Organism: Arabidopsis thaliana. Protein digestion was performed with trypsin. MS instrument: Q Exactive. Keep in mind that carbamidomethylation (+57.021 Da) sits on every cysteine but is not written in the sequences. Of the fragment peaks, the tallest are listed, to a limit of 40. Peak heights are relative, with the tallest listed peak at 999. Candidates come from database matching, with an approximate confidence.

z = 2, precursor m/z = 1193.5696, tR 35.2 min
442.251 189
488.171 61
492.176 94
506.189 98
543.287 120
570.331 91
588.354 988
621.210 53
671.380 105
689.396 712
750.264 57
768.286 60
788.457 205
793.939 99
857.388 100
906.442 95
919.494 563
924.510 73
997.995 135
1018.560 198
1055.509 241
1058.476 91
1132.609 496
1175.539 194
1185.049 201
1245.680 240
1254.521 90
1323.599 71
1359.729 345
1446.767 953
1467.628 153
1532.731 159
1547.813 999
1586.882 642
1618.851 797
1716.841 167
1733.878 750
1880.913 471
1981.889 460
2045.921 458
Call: FEDNFDATSNLNVMVTPTDKK
How sure: 99%
Molecular formula: C103H160N26O37S | Error: +3.7 ppm | Share of listed intensity explained: 59% | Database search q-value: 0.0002 | Taxon: Arabidopsis thaliana | Order not shown by the fragments: F1-E2, V15-K21
Fragment assignments: b4-H2O at 488.171, internal-DNFD at 492.176, b4 at 506.189, y5-H2O at 570.331, y6-H2O at 671.380, b6-H2O at 750.264, b6 at 768.286, y7 at 788.457, y8 at 919.494, y18++ at 997.995, y9 at 1018.560, y19++ at 1055.509, y10 at 1132.609, parent-NH3++ at 1185.049, y11 at 1245.680, b11 at 1254.521, y12 at 1359.729, y13 at 1446.767, b13 at 1467.628, y14 at 1547.813, y15 at 1618.851, y16-NH3 at 1716.841, y16 at 1733.878